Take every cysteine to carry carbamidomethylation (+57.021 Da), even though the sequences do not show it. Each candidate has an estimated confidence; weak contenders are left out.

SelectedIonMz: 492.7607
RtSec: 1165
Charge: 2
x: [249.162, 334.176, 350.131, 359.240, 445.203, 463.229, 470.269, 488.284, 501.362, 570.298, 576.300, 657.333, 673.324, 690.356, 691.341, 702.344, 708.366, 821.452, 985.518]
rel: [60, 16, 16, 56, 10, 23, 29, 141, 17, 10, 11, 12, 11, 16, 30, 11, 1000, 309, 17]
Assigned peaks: no ion series assigned
Possible identities: unidentified
Observed mass: 983.507 Da

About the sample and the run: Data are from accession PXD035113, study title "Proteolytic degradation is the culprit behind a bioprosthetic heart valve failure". Source species: Homo sapiens. The study asks which factors drive structural valve deterioration of bioprosthetic heart valves fixed with ethylene glycol diglycidyl ether (EGDE) instead of glutaraldehyde. Proteomes of EGDE-treated bioprosthetic valves explanted because of structural valve deterioration were compared with native aortic valves excised for calcific aortic valve disease. The peptides come from proteins digested with trypsin. MS used: maXis.